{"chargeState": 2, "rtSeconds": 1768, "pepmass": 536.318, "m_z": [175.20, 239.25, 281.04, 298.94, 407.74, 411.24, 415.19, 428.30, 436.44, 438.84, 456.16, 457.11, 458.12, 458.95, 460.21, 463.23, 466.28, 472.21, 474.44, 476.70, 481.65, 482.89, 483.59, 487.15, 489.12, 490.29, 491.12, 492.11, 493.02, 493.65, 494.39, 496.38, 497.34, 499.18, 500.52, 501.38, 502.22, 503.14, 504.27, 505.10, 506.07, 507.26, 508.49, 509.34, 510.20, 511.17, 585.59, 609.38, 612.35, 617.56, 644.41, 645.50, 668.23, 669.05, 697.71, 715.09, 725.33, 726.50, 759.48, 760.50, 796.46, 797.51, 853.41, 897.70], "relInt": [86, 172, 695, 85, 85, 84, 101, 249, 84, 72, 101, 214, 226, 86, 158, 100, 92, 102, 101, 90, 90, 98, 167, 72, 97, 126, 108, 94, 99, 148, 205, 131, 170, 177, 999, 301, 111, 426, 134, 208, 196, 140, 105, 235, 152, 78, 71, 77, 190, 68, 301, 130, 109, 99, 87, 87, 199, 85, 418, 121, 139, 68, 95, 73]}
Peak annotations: 175.20 is y1; 411.24 is b3-NH3; 428.30 is b3; 460.21 is y4; 612.35 is b5; 644.41 is y6; 645.50 is y6 iso1; 759.48 is y7; 760.50 is y7 iso1; 796.46 is b7; 797.51 is b7 iso1
First choice: (+57.02)-VRDIAIATR, 50%; other, 50%
Neutral mass: 1070.621 Da

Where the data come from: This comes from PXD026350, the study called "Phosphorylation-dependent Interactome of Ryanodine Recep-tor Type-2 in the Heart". Organism of origin: Mus musculus. Sample conditions: material: heart ventricle lysate; treatment: no antibody (beads only). The digestion used trypsin. The measurements used LTQ Orbitrap Discovery as the mass spectrometer and CID for fragmentation. Fragment tolerance: 0.5 m/z.